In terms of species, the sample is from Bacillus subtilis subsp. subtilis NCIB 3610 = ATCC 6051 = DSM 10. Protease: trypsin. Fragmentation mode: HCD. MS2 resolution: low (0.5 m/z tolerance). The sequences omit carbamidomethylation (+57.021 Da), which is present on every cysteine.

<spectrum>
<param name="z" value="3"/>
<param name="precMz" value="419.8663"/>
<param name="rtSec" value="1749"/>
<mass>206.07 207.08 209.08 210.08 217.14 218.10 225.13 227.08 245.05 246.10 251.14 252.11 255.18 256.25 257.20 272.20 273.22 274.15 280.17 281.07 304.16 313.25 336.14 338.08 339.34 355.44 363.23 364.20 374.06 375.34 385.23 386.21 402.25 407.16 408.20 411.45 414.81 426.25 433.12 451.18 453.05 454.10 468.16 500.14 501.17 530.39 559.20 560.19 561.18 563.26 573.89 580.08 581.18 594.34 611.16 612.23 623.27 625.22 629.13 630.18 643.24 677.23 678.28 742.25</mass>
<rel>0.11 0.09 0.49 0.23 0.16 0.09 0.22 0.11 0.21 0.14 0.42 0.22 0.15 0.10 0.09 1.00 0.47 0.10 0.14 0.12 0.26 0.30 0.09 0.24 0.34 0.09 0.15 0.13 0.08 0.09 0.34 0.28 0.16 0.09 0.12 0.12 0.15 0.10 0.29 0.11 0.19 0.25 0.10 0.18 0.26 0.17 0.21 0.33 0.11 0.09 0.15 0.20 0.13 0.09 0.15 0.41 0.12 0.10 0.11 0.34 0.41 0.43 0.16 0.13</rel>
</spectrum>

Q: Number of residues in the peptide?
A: Number of residues: 10.

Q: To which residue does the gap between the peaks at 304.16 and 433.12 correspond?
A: A gap of 128.96 fits glutamate (E), residue mass 129.04.

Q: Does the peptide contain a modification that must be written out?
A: No modifications to list.

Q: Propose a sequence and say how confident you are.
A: DQSHLPFEER, 95%

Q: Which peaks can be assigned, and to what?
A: 677.23 (y5); 339.34 (y5++); 433.12 (y3); 304.16 (y2); 580.08 (y4); 468.16 (b4)

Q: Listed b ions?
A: b4.

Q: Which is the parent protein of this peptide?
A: Uridine kinase (udk, O32033), residues 45 to 54.

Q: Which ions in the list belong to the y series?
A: y2, y3, y4 and y5.